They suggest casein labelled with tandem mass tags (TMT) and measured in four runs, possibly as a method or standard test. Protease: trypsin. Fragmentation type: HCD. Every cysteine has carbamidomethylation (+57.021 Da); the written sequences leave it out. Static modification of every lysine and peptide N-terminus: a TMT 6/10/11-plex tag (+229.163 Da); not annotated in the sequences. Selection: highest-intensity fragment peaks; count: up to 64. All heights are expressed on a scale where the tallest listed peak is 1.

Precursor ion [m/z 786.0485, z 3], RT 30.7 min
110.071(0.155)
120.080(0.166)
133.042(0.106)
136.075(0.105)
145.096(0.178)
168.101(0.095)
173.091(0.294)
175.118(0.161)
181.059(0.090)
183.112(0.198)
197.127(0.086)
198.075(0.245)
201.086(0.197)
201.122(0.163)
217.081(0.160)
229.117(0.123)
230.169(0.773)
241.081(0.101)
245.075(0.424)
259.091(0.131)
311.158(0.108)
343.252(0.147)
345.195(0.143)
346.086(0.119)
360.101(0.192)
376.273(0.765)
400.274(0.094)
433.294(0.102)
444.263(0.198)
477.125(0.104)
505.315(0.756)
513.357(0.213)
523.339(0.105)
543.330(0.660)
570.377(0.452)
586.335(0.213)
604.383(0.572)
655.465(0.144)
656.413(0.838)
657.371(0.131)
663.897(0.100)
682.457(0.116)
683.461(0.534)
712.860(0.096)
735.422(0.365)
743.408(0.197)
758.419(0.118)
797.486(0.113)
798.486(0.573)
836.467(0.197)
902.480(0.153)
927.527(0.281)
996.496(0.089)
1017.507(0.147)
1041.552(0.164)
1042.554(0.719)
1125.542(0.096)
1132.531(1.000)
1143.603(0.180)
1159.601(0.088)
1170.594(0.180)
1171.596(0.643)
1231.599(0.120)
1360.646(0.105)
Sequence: DVVLMDDDVECTMVEK (confidence 99%)
Modified residues: only the fixed ones | Formula: C93[13C]8H168N20[15N]2O35S3 | Calculated monoisotopic mass: 2355.1414 Da | Mass error: -7.5 ppm | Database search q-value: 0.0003 | Neutral mass: 2355.124 Da | Order taken from the database: M5-D6
Assigned peaks: 376.27 (y1); 505.32 (y2); 604.38 (y3); 735.42 (y4); 836.47 (y5); 996.50 (y6); 1125.54 (y7); 345.20 (b1); 444.26 (b2); 543.33 (b3); 656.41 (b4); 902.48 (b6); 1017.51 (b7); 1132.53 (b8); 1231.60 (b9); 1360.65 (b10); 346.09 (internal-DDD); 477.13 (internal-MDDD); 133.04 (C(cam) immonium); 230.17 (whole tag)